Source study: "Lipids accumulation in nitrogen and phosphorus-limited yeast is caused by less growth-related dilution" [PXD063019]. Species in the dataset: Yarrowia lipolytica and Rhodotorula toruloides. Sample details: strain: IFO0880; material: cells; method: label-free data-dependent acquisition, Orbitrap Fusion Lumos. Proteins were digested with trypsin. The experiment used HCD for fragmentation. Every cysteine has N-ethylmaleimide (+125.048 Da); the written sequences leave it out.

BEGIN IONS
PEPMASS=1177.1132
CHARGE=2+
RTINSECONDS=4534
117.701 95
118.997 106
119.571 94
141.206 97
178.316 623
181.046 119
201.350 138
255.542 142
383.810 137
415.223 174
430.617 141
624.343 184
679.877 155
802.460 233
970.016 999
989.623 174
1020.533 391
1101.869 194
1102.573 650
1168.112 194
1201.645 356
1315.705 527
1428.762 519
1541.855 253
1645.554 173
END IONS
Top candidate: LAETPDGQILNVNADVATAELAK (probable)
PTMs: none | Elemental formula: C101H169N27O37 | Calculated monoisotopic mass: 2352.2173 Da | Mass error: -2.3 ppm | Backbone bonds with an ion: 8 of 22 | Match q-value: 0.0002 | Neutral mass: 2352.212 Da | Specificity: one end was not made by the enzyme | Stretches of unproven order: L1-E3, P5-Q8, N13-D15, V16-K23
Ion assignments:
ion	m/z
b4	415.22
y8	802.46
y19^2+	970.02
y20^2+	1020.53
y11	1102.57
p-H2O^2+	1168.11
y12	1201.65
y13	1315.71
y14	1428.76
y15	1541.86